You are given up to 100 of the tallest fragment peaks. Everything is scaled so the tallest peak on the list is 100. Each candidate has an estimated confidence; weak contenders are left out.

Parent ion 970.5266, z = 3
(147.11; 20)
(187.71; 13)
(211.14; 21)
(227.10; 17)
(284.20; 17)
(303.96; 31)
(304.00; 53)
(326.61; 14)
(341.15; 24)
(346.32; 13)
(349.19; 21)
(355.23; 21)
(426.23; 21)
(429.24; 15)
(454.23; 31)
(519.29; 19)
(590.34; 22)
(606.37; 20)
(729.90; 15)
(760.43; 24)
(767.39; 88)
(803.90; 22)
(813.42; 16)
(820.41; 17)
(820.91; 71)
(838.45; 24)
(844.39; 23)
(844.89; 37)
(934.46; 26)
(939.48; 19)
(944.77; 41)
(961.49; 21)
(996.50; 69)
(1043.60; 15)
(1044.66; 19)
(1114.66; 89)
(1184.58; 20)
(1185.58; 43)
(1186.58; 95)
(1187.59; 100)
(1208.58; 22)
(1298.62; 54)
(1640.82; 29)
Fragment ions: 147.11 y1 +K; 767.39 y7; 939.48 y9 +TA; 996.50 y10 +G; 1184.58 y12 +ST; 1298.62 y13 +N; 284.20 b3 +LGL; 355.23 b4 +A; 606.37 b7 +PPG; 1114.66 b13; 820.41 y8-H2O; 349.19 int PPGP; 519.29 int PPGPAV
Candidate: LGLAPPGPAVAVAPLSSINSTGTAPTTYSAK (high, 90%)
Modified residues: none; Calculated monoisotopic mass: 2908.5546 Da; Mass error: +1.2 ppm; Intensity explained: 34%; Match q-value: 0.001; Residues whose order the peaks leave open: L1-L3, P5-G7, P8-A13, P14-I18, S20-T21, T23-A24, P25-A30

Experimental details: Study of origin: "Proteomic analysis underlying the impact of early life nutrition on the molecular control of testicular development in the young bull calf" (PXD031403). The sample is from Bos taurus. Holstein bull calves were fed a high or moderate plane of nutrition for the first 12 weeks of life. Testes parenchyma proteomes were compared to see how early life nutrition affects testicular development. Sample details: material: testes parenchyma. The enzyme used for digestion was trypsin. Run on Q Exactive, fragmented with HCD.